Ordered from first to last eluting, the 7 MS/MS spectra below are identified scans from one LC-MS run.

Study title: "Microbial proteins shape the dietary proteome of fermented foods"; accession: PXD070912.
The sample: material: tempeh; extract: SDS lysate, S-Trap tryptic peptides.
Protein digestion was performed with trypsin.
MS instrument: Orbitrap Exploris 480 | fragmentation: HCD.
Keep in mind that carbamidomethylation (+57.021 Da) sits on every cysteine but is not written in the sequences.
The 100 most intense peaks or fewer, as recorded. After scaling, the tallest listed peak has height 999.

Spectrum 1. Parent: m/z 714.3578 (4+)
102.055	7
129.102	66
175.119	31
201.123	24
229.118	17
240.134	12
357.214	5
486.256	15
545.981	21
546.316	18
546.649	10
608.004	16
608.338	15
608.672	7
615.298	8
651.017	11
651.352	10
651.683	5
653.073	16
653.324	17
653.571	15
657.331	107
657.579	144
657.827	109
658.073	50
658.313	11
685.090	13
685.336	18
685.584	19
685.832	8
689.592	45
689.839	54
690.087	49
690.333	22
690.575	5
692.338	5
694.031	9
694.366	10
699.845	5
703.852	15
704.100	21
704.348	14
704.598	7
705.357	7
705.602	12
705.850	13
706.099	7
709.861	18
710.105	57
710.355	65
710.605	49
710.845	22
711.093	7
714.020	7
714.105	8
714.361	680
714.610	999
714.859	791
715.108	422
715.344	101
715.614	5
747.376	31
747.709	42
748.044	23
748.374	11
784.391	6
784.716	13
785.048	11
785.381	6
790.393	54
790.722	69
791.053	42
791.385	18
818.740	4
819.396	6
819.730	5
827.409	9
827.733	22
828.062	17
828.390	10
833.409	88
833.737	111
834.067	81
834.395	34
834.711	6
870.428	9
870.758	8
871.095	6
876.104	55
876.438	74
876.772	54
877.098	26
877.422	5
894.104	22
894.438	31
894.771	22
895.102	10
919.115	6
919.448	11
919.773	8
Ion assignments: 102.055 imm E | 175.119 y1 | 201.123 a2 | 229.118 b2 | 357.214 b3 | 486.256 b4 | 545.981 y13^3 | 546.316 y13^3 M+1 | 546.649 y13^3 M+2 | 608.004 y15^3 | 608.338 y15^3 M+1 | 608.672 y15^3 M+2 | 615.298 b5 | 651.017 y16^3 | 651.352 y16^3 M+1 | 651.683 y16^3 M+2 | 657.331 y21^4 | 657.579 y21^4 M+1 | 657.827 y21^4 M+2 | 658.073 y21^4 M+3 | 689.592 y22^4 | 689.839 y22^4 M+1 | 690.087 y22^4 M+2 | 690.333 y22^4 M+3 | 694.031 y17^3 | 694.366 y17^3 M+1 | 710.105 parent-NH3^4 | 710.355 parent-NH3^4 M+1 | 710.605 parent-NH3^4 M+2 | 747.376 y18^3 | 747.709 y18^3 M+1 | 748.044 y18^3 M+2 | 748.374 y18^3 M+3 | 790.393 y19^3 | 790.722 y19^3 M+1 | 791.053 y19^3 M+2 | 791.385 y19^3 M+3 | 833.409 y20^3 | 833.737 y20^3 M+1 | 834.067 y20^3 M+2 | 834.395 y20^3 M+3 | 876.104 y21^3 | 876.438 y21^3 M+1 | 876.772 y21^3 M+2 | 894.104 b22^3 | 894.438 b22^3 M+1 | 894.771 b22^3 M+2 | 895.102 b22^3 M+3 | 919.115 y22^3 | 919.448 y22^3 M+1
Best match: VEKEECEEGEIPRPRPRPQHPER
Reliability: 0.99
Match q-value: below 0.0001; Observed mass: 2853.402 Da; Order not fixed by the main ion series: G9-E10, I11-E22

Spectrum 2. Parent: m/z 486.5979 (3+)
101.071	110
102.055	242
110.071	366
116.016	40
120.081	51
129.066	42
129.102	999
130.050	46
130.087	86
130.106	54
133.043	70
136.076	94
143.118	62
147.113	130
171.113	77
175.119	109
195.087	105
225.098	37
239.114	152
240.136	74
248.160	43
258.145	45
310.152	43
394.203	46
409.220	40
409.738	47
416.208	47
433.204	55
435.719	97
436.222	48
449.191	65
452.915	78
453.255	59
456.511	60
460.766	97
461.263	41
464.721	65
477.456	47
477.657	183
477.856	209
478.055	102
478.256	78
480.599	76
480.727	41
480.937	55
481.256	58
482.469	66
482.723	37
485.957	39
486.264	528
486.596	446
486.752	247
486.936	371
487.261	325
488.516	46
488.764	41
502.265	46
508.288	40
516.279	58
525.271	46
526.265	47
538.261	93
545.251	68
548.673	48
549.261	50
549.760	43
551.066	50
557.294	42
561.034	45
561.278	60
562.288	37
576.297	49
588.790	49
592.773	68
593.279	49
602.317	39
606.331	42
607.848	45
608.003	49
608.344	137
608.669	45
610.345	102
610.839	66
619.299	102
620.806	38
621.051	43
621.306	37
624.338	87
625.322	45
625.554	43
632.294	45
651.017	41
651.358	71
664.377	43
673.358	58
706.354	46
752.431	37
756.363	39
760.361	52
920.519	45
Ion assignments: 102.055 imm E | 110.071 imm H | 120.081 imm F | 129.102 y1-H2O | 130.087 y1-NH3 | 130.106 y1-H2O M+1 | 147.113 y1 | 239.114 b2 | 248.160 y2 | 310.152 b3 | 409.220 b4 | 452.915 y13^3 | 460.766 y9^2 | 480.599 parent-H2O^3 | 480.937 parent-H2O^3 M+1 | 486.596 parent^3 | 516.279 y10-H2O^2 | 538.261 b5 | 606.331 y6-H2O | 610.345 y12^2 | 624.338 y6 | 706.354 b7 | 752.431 y7 | 920.519 y9
Best match: THAVEPAKSAFATK
Reliability: 0.99
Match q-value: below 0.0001; Observed mass: 1456.772 Da; Order not fixed by the main ion series: P6-A7, S9-A12

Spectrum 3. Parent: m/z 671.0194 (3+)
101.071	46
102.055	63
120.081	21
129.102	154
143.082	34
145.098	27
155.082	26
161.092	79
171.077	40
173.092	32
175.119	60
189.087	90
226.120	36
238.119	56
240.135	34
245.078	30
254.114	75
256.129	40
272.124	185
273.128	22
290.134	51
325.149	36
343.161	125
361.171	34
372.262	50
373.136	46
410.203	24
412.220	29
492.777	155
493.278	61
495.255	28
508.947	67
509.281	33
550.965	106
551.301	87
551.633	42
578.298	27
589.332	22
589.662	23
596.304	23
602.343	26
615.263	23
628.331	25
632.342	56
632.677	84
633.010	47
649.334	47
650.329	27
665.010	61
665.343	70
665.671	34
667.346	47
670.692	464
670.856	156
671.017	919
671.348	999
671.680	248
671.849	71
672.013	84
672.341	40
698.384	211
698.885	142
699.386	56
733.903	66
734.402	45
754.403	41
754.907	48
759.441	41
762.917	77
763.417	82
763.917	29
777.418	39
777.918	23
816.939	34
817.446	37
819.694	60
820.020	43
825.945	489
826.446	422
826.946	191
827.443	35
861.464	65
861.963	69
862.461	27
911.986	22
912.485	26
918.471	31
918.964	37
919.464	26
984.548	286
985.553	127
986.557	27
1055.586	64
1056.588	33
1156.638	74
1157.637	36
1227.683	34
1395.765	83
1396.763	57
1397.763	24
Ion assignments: 101.071 imm Q | 129.102 y1-H2O | 143.082 int. AA | 145.098 int. TA-CO | 155.082 int. TA-H2O | 161.092 a2 | 171.077 b2-H2O | 173.092 int. TA | 189.087 b2 | 226.120 int. PQ | 238.119 int. APS-H2O | 240.135 int. APA | 256.129 int. APS | 272.124 b3-H2O | 273.128 b3-H2O M+1 | 290.134 b3 | 343.161 b4-H2O | 361.171 b4 | 372.262 y3 | 412.220 int. PAATA | 492.777 y9^2 | 493.278 y9^2 M+1 | 495.255 int. PSAPAA | 665.010 parent-H2O^3 | 665.343 parent-H2O^3 M+1 | 665.671 parent-H2O^3 M+2 | 671.017 parent^3 | 671.348 parent^3 M+1 | 671.680 parent^3 M+2 | 672.013 parent^3 M+3 | 698.384 y14^2 | 698.885 y14^2 M+1 | 699.386 y14^2 M+2 | 733.903 y15^2 | 734.402 y15^2 M+1 | 759.441 y7 | 777.418 y16^2 | 777.918 y16^2 M+1 | 816.939 y17-H2O^2 | 817.446 y17-H2O^2 M+1 | 825.945 y17^2 | 826.446 y17^2 M+1 | 826.946 y17^2 M+2 | 827.443 y17^2 M+3 | 861.464 y18^2 | 861.963 y18^2 M+1 | 862.461 y18^2 M+2 | 911.986 y19^2 | 912.485 y19^2 M+1 | 984.548 y9 | 985.553 y9 M+1 | 986.557 y9 M+2 | 1055.586 y10 | 1056.588 y10 M+1 | 1156.638 y11 | 1157.637 y11 M+1 | 1227.683 y12 | 1395.765 y14 | 1396.763 y14 M+1 | 1397.763 y14 M+2
Best match: TSTAPSAPAATAPQSTQAPKK
Reliability: 0.99
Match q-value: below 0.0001; Observed mass: 2010.036 Da; Order not fixed by the main ion series: T1-S2, P8-A9, P13-Q14, S15-A18, P19-K21

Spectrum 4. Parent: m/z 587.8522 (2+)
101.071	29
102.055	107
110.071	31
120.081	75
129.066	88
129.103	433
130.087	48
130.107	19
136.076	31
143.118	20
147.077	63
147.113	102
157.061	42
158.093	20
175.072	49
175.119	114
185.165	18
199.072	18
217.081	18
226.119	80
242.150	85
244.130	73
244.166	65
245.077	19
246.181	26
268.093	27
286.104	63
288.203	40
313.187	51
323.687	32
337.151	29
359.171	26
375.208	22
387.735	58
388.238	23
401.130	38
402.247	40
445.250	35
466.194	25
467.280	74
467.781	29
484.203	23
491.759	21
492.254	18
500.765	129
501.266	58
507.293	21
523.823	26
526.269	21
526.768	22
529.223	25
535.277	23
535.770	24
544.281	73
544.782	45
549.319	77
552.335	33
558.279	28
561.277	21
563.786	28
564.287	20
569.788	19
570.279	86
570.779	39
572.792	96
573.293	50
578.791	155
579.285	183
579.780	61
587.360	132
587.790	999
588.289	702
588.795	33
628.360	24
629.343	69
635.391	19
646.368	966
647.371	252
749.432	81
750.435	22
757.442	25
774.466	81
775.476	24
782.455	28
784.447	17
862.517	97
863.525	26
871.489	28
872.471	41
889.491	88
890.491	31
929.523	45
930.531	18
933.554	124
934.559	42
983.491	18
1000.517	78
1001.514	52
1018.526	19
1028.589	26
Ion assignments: 101.071 a2 | 120.081 imm F | 129.066 b2 | 129.103 y1-H2O | 130.087 y1-NH3 | 130.107 y1-H2O M+1 | 147.113 y1 | 242.150 b3 | 246.181 y2 | 313.187 b4 | 467.280 y8^2 | 467.781 y8^2 M+1 | 507.293 y4 | 523.823 y9^2 | 552.335 y10^2 | 635.391 y5 | 749.432 y6 | 750.435 y6 M+1 | 782.455 b8 | 862.517 y7 | 863.525 y7 M+1 | 929.523 b9 | 930.531 b9 M+1 | 933.554 y8 | 934.559 y8 M+1 | 1028.589 b10
Best match: AGIALNKNFVK
Reliability: 0.99
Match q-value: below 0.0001; Observed mass: 1173.690 Da; Order not fixed by the main ion series: none

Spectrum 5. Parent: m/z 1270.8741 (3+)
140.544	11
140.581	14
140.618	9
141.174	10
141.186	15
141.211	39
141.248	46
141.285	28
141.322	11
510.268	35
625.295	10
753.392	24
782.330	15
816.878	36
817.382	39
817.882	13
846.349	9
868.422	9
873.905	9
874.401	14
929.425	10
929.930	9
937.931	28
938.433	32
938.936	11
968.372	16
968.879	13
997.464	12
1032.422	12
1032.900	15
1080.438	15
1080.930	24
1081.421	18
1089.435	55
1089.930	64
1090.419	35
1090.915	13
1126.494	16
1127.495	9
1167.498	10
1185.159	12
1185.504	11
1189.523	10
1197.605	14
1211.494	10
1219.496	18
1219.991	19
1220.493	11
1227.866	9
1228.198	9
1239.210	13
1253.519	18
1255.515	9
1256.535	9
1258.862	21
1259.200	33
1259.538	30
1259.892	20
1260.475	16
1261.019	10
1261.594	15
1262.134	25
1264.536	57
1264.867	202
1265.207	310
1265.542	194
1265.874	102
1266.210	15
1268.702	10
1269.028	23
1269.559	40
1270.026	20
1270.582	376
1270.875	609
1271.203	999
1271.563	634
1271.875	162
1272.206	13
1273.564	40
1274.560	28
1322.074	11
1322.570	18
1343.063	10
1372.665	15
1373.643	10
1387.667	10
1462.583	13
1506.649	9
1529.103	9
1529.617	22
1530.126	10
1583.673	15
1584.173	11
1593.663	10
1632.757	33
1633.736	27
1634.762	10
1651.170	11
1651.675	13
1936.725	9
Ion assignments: 510.268 y4 | 625.295 y5 | 753.392 y6 | 782.330 b6 | 816.878 y13^2 | 817.382 y13^2 M+1 | 817.882 y13^2 M+2 | 846.349 b13^2 | 868.422 y7 | 873.905 y14^2 | 874.401 y14^2 M+1 | 929.425 y15-H2O^2 | 929.930 y15-H2O^2 M+1 | 968.372 b15^2 | 968.879 b15^2 M+1 | 997.464 y8 | 1032.900 b16^2 | 1080.930 b17-H2O^2 | 1126.494 y9 | 1127.495 y9 M+1 | 1167.498 b9 | 1185.159 y28^3 | 1189.523 y19^2 | 1211.494 b19-NH3^2 | 1227.866 y29^3 | 1228.198 y29^3 M+1 | 1261.019 b20-NH3^2 | 1264.867 parent-H2O^3 | 1265.207 parent-H2O^3 M+1 | 1265.542 parent-H2O^3 M+2 | 1265.874 parent-H2O^3 M+3 | 1270.875 parent^3 | 1271.203 parent^3 M+1 | 1273.564 y10 | 1274.560 y10 M+1 | 1343.063 b21^2 | 1372.665 y11 | 1529.617 b24^2 | 1530.126 b24^2 M+1 | 1593.663 b25^2 | 1632.757 y13 | 1651.170 b26^2 | 1651.675 b26^2 M+1
Best match: EKEEEHQEQHEEEEDENPYVFEEDKDFSTR
Reliability: 0.98
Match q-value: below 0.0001; Observed mass: 3809.600 Da; Order not fixed by the main ion series: E3-H6, Q7-Q9, H10-E11, E14-D15, P18-Y19, F27-R30

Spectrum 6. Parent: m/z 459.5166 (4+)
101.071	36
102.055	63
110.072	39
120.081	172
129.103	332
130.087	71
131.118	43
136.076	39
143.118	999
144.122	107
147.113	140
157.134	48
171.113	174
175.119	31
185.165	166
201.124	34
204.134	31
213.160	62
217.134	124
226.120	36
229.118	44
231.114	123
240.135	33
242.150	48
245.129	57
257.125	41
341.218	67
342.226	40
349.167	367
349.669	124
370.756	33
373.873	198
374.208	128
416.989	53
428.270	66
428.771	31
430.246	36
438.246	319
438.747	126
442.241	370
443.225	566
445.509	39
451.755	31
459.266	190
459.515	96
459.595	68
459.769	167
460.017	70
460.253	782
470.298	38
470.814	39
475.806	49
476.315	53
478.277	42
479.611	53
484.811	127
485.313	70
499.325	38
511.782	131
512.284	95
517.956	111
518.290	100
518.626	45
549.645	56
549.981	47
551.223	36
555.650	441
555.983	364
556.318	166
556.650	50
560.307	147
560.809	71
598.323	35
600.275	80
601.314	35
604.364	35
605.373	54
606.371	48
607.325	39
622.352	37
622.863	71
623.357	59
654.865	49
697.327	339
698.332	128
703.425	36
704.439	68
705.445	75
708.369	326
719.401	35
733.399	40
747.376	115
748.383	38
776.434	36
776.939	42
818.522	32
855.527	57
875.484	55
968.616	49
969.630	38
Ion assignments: 102.055 imm E | 110.072 imm H | 129.103 y1-H2O | 130.087 y1-NH3 | 143.118 a2 | 144.122 a2 M+1 | 147.113 y1 | 171.113 b2 | 349.167 y3 | 416.989 y15^4 | 459.515 parent^4 | 459.769 parent^4 M+1 | 460.017 parent^4 M+2 | 470.298 int. ILDK | 479.611 y13^3 | 499.325 int. KIKE | 517.956 y14^3 | 518.290 y14^3 M+1 | 518.626 y14^3 M+2 | 551.223 int. PGGHSD | 555.650 y15^3 | 555.983 y15^3 M+1 | 556.318 y15^3 M+2 | 556.650 y15^3 M+3 | 598.323 y11^2 | 600.275 y6 | 654.865 y12^2 | 697.327 y7 | 698.332 y7 M+1 | 776.434 y14^2 | 776.939 y14^2 M+1
Best match: GILDKIKEKLPGGHSDK
Reliability: 0.99
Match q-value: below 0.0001; Observed mass: 1834.037 Da; Order not fixed by the main ion series: G1-I2, K7-L10, G12-H14, S15-D16

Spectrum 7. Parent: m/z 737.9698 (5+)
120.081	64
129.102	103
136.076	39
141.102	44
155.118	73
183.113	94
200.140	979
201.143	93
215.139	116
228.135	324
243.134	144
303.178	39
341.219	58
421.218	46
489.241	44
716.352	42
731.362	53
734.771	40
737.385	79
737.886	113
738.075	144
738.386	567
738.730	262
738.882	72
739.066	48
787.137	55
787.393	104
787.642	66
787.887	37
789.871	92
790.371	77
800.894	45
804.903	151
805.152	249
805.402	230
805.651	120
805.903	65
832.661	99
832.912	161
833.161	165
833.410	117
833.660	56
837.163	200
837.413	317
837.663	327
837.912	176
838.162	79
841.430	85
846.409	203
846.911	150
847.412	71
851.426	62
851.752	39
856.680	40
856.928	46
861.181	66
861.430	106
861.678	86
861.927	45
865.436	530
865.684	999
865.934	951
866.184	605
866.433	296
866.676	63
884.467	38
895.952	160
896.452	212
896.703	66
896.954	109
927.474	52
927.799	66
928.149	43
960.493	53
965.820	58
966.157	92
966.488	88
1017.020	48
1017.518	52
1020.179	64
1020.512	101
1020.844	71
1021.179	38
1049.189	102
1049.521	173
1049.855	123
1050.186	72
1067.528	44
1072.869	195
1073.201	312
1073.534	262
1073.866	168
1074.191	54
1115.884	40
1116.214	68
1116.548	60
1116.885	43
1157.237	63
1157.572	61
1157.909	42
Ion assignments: 120.081 imm F | 136.076 imm Y | 200.140 a2 | 201.143 a2 M+1 | 228.135 b2 | 303.178 y2 | 341.219 b3 | 489.241 y4 | 789.871 y13^2 | 790.371 y13^2 M+1 | 837.413 y14-H2O^2 | 837.912 y14-H2O^2 M+1 | 846.409 y14^2 | 846.911 y14^2 M+1 | 847.412 y14^2 M+2 | 895.952 y15^2 | 896.452 y15^2 M+1 | 896.954 y15^2 M+2 | 927.474 y23^3 | 965.820 y24^3 | 966.157 y24^3 M+1 | 966.488 y24^3 M+2 | 1017.020 y17^2 | 1017.518 y17^2 M+1 | 1020.179 y25^3 | 1020.512 y25^3 M+1 | 1020.844 y25^3 M+2 | 1021.179 y25^3 M+3 | 1049.189 y26^3 | 1049.521 y26^3 M+1 | 1049.855 y26^3 M+2 | 1050.186 y26^3 M+3 | 1072.869 y27^3 | 1073.201 y27^3 M+1 | 1073.534 y27^3 M+2 | 1073.866 y27^3 M+3 | 1115.884 y28^3 | 1116.214 y28^3 M+1 | 1116.548 y28^3 M+2 | 1116.885 y28^3 M+3
Best match: NILEASYDTKFEEINKVLFSREEGQQQGEQR
Reliability: 0.99
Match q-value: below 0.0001; Observed mass: 3684.813 Da; Order not fixed by the main ion series: N1-I2, T9-I14, N15-K16, F19-Q27, G28-E29, Q30-R31